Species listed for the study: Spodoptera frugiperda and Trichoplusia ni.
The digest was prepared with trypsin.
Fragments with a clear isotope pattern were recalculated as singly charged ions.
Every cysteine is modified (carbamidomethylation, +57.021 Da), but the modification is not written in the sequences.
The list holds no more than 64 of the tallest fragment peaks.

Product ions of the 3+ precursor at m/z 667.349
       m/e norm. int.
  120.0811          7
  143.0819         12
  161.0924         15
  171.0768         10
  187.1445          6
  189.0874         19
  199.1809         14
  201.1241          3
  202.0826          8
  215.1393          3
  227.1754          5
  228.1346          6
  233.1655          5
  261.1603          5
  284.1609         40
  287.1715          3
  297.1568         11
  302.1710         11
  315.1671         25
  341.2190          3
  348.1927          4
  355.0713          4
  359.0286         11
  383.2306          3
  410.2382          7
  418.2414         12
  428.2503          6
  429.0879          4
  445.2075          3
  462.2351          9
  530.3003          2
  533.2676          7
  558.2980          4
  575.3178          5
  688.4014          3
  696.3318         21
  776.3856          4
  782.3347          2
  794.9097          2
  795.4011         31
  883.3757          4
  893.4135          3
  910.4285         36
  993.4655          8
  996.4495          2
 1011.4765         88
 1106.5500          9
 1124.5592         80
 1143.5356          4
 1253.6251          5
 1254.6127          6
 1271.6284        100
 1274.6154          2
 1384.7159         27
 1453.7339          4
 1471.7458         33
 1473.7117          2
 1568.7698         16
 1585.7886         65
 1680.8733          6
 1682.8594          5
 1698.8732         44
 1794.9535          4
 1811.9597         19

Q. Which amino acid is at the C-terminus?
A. That is lysine (K).

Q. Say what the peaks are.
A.
418.24 → y3
533.27 → y4
696.33 → y5
795.40 → y6
910.43 → y7
1011.48 → y8
1124.56 → y9
1271.63 → y10
1384.72 → y11
1471.75 → y12
1585.79 → y13
1698.87 → y14
1811.96 → y15
189.09 → b2
302.17 → b3
993.47 → y8-H2O
1106.55 → y9-H2O
1253.63 → y10-H2O
1254.61 → y10-NH3
1453.73 → y12-H2O
1568.77 → y13-NH3
1680.87 → y14-H2O
171.08 → b2-H2O
284.16 → b3-H2O
161.09 → a2
187.14 → TL-CO internal
199.18 → LI-CO internal
201.12 → SL internal
202.08 → NS internal
215.14 → TL internal
227.18 → LI internal
228.13 → IN internal
233.17 → LF-CO internal
261.16 → LF internal
297.16 → INS-H2O internal
315.17 → INS internal
341.22 → LIN internal
348.19 → SLF internal
428.25 → LINS internal
462.24 → NSLF internal
120.08 → immonium F

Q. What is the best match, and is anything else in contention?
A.
  STLINSLFLTDVYDRDK (almost certain)

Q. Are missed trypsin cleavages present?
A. 1, on the C-terminal side of R15.

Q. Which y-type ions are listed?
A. y3, y4, y5, y6, y7, y8, y9, y10, y11, y12, y13, y14 and y15.

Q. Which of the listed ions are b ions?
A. b2 and b3.